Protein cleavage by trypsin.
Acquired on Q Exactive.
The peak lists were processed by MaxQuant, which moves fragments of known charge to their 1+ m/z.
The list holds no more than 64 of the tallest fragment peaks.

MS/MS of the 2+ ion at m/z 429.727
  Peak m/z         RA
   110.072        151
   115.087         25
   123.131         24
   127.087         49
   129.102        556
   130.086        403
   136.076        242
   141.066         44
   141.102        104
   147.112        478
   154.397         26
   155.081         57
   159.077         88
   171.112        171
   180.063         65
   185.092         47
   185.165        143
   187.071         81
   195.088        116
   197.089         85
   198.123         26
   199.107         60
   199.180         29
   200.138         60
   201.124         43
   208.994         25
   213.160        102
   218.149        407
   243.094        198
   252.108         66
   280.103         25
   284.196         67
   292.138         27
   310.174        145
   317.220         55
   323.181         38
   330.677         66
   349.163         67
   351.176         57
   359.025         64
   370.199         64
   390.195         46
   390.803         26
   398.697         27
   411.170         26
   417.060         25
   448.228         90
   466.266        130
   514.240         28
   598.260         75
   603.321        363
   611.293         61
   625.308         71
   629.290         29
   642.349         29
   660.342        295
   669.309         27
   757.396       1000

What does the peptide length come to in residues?
Residue count: 8.

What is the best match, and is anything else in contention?
TPGHGVYK (0.98)

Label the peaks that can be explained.
147.112 (y1), 310.174 (y2), 466.266 (y4), 603.321 (y5), 660.342 (y6), 330.677 (y6²⁺), 757.396 (y7), 199.107 (b2), 129.102 (y1-H2O), 130.086 (y1-NH3), 171.112 (a2), 127.087 (int PG-CO), 155.081 (int PG), 195.088 (int GH), 252.108 (int GHG), 292.138 (int PGH), 349.163 (int PGHG), 351.176 (int GHGV), 448.228 (int PGHGV), 611.293 (int PGHGVY), 110.072 (H immonium), 136.076 (Y immonium)

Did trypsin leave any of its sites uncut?
None.

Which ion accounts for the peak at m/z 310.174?
m/z 310.174 is identified as y2, representing the last 2 residues (YK), charge 1+.

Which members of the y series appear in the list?
y1, y2, y4, y5, y6 and y7.

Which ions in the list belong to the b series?
b2.